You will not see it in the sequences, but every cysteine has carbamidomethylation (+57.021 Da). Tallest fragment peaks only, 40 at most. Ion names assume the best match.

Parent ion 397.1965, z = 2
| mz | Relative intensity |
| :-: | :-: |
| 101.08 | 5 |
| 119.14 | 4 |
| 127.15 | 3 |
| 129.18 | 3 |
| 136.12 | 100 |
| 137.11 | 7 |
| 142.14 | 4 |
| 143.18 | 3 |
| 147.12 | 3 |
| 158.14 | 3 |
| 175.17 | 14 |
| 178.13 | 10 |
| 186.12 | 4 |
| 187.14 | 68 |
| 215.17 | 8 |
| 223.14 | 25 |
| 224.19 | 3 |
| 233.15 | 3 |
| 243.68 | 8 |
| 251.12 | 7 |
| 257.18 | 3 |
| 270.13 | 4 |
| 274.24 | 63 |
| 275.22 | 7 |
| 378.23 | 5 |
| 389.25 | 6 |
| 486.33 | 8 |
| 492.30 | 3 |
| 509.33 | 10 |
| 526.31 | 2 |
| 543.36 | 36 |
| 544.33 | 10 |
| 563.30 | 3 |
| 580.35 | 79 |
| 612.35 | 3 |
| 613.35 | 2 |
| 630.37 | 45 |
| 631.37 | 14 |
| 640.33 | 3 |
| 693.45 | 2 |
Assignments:
ion	m/z
y1-NH3+	158.14
y1+	175.17
a2+	223.14
b2-H2O+	233.15
y4++	243.68
b2+	251.12
y2-NH3+	257.18
y2+	274.24
y3+	389.25
y4+	486.33
a5+	492.30
y5-NH3+	526.31
y5+	543.36
y5+ isotope	544.33
y6-H2O+	612.35
y6+	630.37
y6+ isotope	631.37
Sequence: YSGPDVR (prob. 99%)
Modifications: none
Formula: C34H52N10O12
Monoisotopic mass: 792.3766 Da
Mass error: +2.3 ppm
Matched intensity: 42%
Backbone bonds with an ion: 6 of 6
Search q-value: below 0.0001

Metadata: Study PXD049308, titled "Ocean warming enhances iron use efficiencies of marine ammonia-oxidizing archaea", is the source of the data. Sample organism: Nitrosopumilus maritimus SCM1. Experimental condition: strain: SCM1; material: whole cells; medium: trace metal clean medium with 1 mM ammonia. Proteins were subjected to digestion with trypsin. Acquired on Orbitrap Fusion. The fragment scans are low resolution (about ±0.5 m/z).